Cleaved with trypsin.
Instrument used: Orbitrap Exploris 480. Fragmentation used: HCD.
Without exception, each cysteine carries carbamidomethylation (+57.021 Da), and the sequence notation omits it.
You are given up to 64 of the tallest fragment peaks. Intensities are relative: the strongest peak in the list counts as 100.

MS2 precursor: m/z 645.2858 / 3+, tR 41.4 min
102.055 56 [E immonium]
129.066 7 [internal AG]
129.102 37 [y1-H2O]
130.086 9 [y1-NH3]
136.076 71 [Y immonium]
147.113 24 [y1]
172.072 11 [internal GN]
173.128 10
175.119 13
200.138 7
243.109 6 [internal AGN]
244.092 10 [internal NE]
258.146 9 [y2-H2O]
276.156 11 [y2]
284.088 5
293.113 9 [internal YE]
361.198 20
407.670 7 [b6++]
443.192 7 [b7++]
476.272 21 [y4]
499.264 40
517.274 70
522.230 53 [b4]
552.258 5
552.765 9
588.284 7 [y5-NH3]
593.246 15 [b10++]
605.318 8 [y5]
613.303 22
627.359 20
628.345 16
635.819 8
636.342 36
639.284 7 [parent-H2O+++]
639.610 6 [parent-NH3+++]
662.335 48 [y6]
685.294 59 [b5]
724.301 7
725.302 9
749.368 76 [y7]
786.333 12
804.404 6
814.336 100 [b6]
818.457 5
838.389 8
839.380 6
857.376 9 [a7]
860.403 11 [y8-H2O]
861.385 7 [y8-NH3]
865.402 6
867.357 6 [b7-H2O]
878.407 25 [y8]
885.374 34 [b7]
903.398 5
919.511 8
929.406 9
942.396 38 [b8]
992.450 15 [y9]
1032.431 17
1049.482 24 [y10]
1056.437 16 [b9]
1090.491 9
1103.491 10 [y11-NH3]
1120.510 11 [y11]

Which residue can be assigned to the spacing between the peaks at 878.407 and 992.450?
The two peaks differ by 114.043; this matches asparagine (N), residue mass 114.043.

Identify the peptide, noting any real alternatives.
1) RYSDYEAGNESGESLEK: almost certain, 99%